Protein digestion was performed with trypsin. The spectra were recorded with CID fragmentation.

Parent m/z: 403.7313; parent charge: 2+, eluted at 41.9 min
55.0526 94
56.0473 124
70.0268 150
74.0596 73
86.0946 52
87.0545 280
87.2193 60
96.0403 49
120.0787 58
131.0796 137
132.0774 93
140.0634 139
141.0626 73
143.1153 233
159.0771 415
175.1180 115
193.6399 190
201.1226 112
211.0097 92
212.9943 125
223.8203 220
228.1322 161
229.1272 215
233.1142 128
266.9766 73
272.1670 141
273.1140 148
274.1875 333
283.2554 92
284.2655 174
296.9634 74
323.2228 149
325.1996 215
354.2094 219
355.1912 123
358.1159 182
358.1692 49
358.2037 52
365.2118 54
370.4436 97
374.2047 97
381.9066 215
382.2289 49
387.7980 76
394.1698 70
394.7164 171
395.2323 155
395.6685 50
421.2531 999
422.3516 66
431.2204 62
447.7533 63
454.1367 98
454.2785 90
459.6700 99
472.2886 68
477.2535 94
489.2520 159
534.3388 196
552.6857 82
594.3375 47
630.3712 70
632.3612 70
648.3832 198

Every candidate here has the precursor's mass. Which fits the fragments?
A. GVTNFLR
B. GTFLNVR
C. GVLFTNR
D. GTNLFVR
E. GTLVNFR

GTNLFVR, option D. Matched fragment ions of the b and y series: 1 for A, 4 for B, 1 for C, 7 for D and 3 for E.

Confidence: almost certain
Labelled peaks: 175.12 is y(1)+, 274.19 is y(2)+, 421.25 is y(3)+, 534.34 is y(4)+, 648.38 is y(5)+, 159.08 is b(2)+, 273.11 is b(3)+, 131.08 is a(2)+, 74.06 is Imm-T, 86.09 is Imm-L/I, 87.05 is Imm-N, 120.08 is Imm-F